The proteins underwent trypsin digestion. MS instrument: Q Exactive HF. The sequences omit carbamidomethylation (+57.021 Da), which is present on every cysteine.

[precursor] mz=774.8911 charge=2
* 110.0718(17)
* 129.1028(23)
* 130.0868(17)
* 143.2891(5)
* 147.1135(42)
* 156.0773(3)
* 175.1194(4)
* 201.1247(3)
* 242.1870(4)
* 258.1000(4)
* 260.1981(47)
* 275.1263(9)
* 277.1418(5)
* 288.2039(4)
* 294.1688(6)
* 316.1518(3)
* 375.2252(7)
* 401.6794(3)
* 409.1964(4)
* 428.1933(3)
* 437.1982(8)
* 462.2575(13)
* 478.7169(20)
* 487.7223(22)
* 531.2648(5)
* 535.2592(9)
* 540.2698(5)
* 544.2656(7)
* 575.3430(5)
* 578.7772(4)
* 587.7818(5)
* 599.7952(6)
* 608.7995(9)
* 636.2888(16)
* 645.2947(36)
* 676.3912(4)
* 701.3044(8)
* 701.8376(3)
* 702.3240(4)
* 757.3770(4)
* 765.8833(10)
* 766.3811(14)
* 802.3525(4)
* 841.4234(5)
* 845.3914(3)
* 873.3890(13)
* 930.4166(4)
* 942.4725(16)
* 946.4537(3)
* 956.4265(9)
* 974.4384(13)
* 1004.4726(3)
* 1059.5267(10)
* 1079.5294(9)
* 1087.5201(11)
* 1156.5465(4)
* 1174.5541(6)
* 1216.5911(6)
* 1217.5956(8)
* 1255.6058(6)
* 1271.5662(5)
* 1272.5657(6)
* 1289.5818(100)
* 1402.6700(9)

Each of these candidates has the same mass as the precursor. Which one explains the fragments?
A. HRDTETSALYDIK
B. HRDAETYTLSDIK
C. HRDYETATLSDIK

The answer is C. Matches (b and y ions) = 12 for A, 21 for B and 24 for C.

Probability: 99%
Labelled peaks:
- y1 +K, 147.1135
- y2 +I, 260.1981
- y3 +D, 375.2252
- y4 +S, 462.2575
- y5 +L, 575.3430
- y6 +T, 676.3912
- y11, 1255.6058
- b2 +HR, 294.1688
- b3 +D, 409.1964
- b5 +YE, 701.3044
- b6 +T, 802.3525
- b6++, 401.6794
- b7 +A, 873.3890
- b7++, 437.1982
- b8 +T, 974.4384
- b8++, 487.7223
- b9 +L, 1087.5201
- b9++, 544.2656
- b10 +S, 1174.5541
- b10++, 587.7818
- b11 +D, 1289.5818
- b11++, 645.2947
- b12 +I, 1402.6700
- b12++, 701.8376
- y1-H2O, 129.1028
- y1-NH3, 130.0868
- y2-H2O, 242.1870
- b2-NH3, 277.1418
- b7-H2O++, 428.1933
- b8-H2O, 956.4265
- b8-H2O++, 478.7169
- b9-H2O++, 535.2592
- b10-H2O, 1156.5465
- b10-H2O++, 578.7772
- b11-H2O, 1271.5662
- b11-NH3, 1272.5657
- b11-H2O++, 636.2888
- a7, 845.3914
- a9, 1059.5267
- prec-H2O++, 765.8833
- prec-NH3++, 766.3811
- internal-LS, 201.1247
- internal-LSD, 316.1518
- imm. H, 110.0718